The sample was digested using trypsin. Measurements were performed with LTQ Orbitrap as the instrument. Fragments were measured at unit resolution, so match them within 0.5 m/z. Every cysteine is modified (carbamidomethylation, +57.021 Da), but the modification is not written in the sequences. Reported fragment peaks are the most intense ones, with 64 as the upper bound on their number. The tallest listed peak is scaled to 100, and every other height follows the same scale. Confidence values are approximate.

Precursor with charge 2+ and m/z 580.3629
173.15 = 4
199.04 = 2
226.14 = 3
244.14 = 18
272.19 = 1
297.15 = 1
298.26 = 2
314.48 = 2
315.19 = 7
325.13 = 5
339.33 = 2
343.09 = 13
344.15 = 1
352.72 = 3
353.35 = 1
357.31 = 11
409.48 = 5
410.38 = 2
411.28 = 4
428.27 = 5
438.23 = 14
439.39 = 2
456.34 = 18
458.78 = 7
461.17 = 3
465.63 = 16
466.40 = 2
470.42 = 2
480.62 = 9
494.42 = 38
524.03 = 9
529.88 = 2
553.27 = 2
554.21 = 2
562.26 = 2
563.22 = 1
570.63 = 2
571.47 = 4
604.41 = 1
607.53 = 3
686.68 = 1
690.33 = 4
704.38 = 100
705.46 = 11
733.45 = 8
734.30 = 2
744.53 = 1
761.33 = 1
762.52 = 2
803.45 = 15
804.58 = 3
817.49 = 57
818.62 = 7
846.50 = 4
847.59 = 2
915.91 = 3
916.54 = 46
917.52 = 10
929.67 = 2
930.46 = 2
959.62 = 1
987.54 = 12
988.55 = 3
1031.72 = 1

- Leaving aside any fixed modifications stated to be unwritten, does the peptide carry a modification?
  No, nothing to report.

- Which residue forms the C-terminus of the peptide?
  Lysine, written K.

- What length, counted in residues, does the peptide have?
  Residue count: 11.

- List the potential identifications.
  TAAVLPHILPK
Probability correct: 99%

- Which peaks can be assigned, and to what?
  [(173.15, "b2"), (244.14, "b3 or y2"), (315.19, "a4"), (325.13, "b4-H2O"), (343.09, "b4"), (352.72, "y6 2+"), (357.31, "y3"), (409.48, "y7 2+"), (428.27, "a5"), (438.23, "b5-H2O"), (439.39, "b5-H2O isotope"), (456.34, "b5"), (470.42, "y4"), (494.42, "y9 2+"), (553.27, "b6"), (571.47, "precursor-H2O 2+"), (690.33, "b7"), (704.38, "y6"), (705.46, "y6 isotope"), (803.45, "b8"), (804.58, "b8 isotope"), (817.49, "y7"), (818.62, "y7 isotope"), (916.54, "y8"), (917.52, "y8 isotope"), (987.54, "y9"), (988.55, "y9 isotope")]

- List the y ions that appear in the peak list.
  y3, y4, y6, y7, y8 and y9.

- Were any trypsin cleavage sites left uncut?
  There are none.

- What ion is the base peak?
  The peak at m/z 704.38 is assigned to y6, which represents the last 6 residues (PHILPK), charge 1+.